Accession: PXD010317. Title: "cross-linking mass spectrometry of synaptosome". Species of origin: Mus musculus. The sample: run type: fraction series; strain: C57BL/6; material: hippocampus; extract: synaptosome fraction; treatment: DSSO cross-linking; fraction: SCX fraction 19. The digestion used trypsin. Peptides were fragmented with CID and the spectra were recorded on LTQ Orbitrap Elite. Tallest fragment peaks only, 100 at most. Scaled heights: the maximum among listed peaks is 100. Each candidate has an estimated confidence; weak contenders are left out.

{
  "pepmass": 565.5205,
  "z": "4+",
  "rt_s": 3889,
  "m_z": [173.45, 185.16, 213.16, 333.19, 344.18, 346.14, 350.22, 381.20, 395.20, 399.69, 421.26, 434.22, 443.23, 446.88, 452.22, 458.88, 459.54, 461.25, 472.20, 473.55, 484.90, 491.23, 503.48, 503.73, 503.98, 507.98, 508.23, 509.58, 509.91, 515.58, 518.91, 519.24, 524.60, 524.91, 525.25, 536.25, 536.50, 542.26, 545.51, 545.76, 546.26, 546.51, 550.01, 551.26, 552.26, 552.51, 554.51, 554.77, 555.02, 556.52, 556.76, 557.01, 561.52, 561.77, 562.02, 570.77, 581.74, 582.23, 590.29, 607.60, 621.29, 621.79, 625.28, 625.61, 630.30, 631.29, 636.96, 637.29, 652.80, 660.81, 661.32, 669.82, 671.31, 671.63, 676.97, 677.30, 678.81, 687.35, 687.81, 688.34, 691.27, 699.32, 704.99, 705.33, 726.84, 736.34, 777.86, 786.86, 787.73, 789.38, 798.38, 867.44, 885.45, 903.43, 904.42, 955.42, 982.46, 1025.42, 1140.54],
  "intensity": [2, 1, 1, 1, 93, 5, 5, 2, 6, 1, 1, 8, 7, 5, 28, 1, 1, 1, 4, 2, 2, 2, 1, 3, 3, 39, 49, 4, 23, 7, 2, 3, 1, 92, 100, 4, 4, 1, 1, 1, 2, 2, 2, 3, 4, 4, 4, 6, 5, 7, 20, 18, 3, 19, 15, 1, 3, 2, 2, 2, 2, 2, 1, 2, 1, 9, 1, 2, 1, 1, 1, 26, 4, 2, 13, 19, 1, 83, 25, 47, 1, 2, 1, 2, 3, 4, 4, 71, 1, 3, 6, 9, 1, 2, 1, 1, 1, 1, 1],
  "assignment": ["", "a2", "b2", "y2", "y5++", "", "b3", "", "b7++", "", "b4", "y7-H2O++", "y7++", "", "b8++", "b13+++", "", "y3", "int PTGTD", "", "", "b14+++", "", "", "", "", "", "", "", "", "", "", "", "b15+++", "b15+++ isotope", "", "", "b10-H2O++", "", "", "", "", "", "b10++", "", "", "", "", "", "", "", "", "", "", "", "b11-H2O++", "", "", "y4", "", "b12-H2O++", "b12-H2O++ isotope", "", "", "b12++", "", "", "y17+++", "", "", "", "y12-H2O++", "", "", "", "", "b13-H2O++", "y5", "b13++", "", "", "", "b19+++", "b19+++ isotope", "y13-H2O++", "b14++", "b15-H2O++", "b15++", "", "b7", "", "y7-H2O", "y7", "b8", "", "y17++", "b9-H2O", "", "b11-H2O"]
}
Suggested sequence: VLHAC(+57.02)AHNPTGTDPTPEQWK
ID confidence: 0.99
PTMs: carbamidomethylation on C5; Elemental formula: C98H147N29O31S; Bonds covered: 14 of 19; Neutral mass: 2258.053 Da; Order not shown by the fragments: V1-L2, C5-H7, P9-T10, G11-T12